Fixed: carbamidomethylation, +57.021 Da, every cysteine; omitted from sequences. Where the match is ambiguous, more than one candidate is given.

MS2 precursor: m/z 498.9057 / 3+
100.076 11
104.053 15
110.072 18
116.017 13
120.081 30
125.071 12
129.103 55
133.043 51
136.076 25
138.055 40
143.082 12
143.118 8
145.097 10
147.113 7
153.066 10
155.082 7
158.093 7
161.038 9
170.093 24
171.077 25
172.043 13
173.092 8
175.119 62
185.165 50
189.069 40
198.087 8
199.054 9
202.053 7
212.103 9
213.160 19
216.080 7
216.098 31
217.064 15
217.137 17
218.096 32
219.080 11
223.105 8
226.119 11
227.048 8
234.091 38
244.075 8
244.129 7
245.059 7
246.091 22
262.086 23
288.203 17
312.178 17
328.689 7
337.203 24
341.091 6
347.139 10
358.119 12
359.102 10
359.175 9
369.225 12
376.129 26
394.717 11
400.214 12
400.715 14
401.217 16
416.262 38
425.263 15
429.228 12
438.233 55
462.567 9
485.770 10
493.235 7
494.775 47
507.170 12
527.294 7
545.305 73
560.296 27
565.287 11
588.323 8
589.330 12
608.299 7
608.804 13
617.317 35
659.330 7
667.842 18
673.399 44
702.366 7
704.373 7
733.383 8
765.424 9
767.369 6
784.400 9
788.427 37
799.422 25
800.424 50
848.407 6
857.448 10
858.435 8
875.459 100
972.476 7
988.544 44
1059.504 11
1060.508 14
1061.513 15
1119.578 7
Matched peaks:
104.05  M immonium
133.04  a1
158.09  y1-NH3
175.12  y1
198.09  int. TN-H2O
216.10  int. TN
218.10  int. NM-CO
234.09  a2
244.08  b2-H2O
244.13  int. DK
246.09  int. NM
262.09  b2
288.20  y2
328.69  y5-NH3 2+
337.20  y5 2+
347.14  int. TNM
358.12  b3-H2O
359.10  b3-NH3
359.18  int. NML
376.13  b3
394.72  y6 2+
416.26  y3
429.23  y7-H2O 2+
438.23  y7 2+
485.77  y8-H2O 2+
493.24  precursor-NH3 3+
494.78  y8 2+
507.17  b4
527.29  y4-H2O
545.31  y4
560.30  y9 2+
608.80  y10-NH3 2+
617.32  y10 2+
659.33  y11-NH3 2+
667.84  y11 2+
673.40  y5
788.43  y6
857.45  y7-H2O
858.44  y7-NH3
875.46  y7
988.54  y8
1119.58  y9
Likeliest peptide: CTNMLSDKEQLR (99%)
Mods: only the fixed ones
Formula: C59H103N19O22S2
Intensity explained: 54%
Protein: Cullin-associated NEDD8-dissociated protein 1 (CAND1, Q86VP6)
Position in protein: 92-103
Species: Homo sapiens
Order not fixed by the main ion series: none

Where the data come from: Material from Homo sapiens was analysed. Experimental condition: material: bladder tissue; method: LC-MS/MS, Q Exactive HF. The fragmentation method was HCD.